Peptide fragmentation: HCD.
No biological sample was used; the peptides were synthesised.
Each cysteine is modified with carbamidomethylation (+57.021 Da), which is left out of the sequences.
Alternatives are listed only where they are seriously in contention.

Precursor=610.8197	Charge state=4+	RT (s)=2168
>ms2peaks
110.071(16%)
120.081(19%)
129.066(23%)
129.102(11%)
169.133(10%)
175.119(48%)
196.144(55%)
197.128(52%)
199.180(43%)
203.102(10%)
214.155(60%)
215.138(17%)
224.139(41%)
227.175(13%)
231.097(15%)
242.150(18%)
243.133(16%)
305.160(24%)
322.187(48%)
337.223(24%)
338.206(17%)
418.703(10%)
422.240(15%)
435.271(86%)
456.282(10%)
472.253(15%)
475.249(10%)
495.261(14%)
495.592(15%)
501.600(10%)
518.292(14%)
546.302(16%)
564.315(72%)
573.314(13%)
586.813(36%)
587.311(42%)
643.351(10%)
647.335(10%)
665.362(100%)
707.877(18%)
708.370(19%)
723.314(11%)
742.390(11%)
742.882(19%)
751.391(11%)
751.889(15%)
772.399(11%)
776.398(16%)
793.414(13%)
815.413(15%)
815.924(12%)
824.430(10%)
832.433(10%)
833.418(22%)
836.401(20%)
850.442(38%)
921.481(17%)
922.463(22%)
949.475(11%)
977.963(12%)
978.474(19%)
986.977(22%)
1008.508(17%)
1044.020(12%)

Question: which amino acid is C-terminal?
Arginine (R).

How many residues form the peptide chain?
The peptide is 21 residues long.

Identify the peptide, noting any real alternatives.
QIIIEANDRHLESAGQTEIFR
Estimated probability: 0.99

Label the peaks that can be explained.
y1 +R (175.119); y2 +F (322.187); y3 +I (435.271); y4 +E (564.315); y5 +T (665.362); y6 +Q (793.414); y7 +G (850.442); y8 +A (921.481); y9 +S (1008.508); y13 2+ (772.399); y16 2+ +AND (922.463); y17 2+ +E (986.977); b2 +QI (242.150); b15 2+ (824.430); y2-NH3 (305.160); y4-H2O (546.302); y6-NH3 (776.398); y7-H2O (832.433); y7-NH3 (833.418); y17-H2O 2+ (977.963); b2-H2O (224.139); b3-H2O (337.223); b3-NH3 (338.206); b10-H2O 2+ (586.813); b11-H2O 2+ (643.351); b12-H2O 2+ (707.877); b12-NH3 2+ (708.370); b13-H2O 2+ (751.391); b13-NH3 2+ (751.889); b15-H2O 2+ (815.413); a2 (214.155); internal AG (129.066); internal II-CO (199.180); internal TE-CO (203.102); internal IE-CO (215.138); internal II (227.175); internal TE (231.097); internal IE (243.133); immonium H (110.071); immonium F (120.081); b10-H2O 2+ isotope (587.311)

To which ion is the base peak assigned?
m/z 665.362 is identified as y5, representing the last 5 residues (TEIFR), charge 1+.

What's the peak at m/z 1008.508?
m/z 1008.508 is due to y9, that is, the last 9 residues (SAGQTEIFR), charge 1+.

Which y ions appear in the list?
y1, y2, y3, y4, y5, y6, y7, y8, y9, y13, y16 and y17.